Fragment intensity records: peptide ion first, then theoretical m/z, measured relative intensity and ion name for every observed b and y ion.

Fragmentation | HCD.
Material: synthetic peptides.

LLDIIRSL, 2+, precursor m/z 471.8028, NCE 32
132.102 23 y1+
219.134 12 y2+
227.175 34 b2+
342.202 13 b3+
406.255 7 b7++
488.319 9 y4+
601.403 16 y5+
716.430 100 y6+
829.514 22 y7+

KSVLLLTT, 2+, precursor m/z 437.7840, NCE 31
120.066 97 y1+
216.134 5 b2+
221.113 56 y2+
315.203 13 b3+
428.287 29 b4+
541.371 100 b5+
654.455 61 b6+
755.503 7 b7+

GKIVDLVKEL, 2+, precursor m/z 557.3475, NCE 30
132.102 7 y1+
186.124 100 b2+
261.145 4 y2+
299.208 45 b3+
389.239 53 y3+
398.276 23 b4+
488.308 13 y4+
491.800 18 b9++
513.303 12 b5+
528.837 4 y9++
601.392 11 y5+
626.387 11 b6+
716.419 29 y6+
725.456 21 b7+
815.487 40 y7+
853.551 8 b8+
928.571 31 y8+
982.593 3 b9+

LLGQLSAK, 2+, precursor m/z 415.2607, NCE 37
147.113 37 y1+
218.150 40 y2+
227.175 16 b2+
284.197 1 b3+
305.182 100 y3+
412.255 2 b4+
418.266 50 y4+
546.325 6 y5+
603.346 86 y6+
716.430 23 y7+

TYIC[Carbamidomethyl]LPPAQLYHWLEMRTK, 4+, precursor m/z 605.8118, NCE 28
147.113 2 y1+
265.118 35 b2+
378.202 9 b3+
482.258 4 y7++
535.302 6 y4+
538.233 19 b4+
550.787 4 y8++
558.292 5 y13+++
590.643 93 y14+++
628.338 4 y15+++
632.319 7 y9++
651.317 18 b5+
664.345 5 y5+
688.861 11 y10++
719.376 3 y17+++
748.370 6 b6+
752.890 16 y11++
777.429 7 y6+
788.409 18 y12++
822.406 1 b13++
836.935 71 y13++
885.461 100 y14++
942.003 17 y15++
963.508 7 y7+
1022.019 4 y16++
1100.567 3 y8+